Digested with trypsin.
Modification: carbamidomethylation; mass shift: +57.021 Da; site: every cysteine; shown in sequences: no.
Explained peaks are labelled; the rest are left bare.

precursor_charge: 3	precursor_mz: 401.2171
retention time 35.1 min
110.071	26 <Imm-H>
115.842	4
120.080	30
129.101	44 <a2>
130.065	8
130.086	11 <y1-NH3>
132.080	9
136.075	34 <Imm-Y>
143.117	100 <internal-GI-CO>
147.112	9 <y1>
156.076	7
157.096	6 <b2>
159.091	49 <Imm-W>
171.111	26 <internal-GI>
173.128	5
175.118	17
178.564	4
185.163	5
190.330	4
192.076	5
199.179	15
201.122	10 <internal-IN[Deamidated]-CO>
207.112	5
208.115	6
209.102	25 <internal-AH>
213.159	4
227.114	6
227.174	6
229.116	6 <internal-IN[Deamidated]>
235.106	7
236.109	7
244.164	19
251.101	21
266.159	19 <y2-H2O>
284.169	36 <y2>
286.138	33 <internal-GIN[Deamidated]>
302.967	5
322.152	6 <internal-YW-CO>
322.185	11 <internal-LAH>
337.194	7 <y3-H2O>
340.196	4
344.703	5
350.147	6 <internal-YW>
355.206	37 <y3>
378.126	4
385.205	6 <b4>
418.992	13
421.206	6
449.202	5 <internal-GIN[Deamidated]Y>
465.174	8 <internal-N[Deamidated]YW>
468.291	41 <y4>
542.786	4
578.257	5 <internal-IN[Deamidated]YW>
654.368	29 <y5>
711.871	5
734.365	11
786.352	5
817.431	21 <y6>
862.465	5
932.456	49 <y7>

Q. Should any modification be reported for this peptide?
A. Yes, this peptide has deamidation on N4.

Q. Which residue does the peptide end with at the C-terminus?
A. It is lysine (K).

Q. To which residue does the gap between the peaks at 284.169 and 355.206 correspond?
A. The peaks are 71.037 apart, matching alanine (A) with residue mass 71.037.

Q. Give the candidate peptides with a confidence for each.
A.
1. VGIN[Deamidated]YWLAHK [0.99]

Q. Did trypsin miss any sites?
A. It has none.

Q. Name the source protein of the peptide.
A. Alpha-lactalbumin (LALBA, P00711, Bos taurus), residues 118 to 127.

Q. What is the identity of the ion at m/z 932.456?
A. Ion y7 is the peak at m/z 932.456: the last 7 residues (NYWLAHK), charge 1+.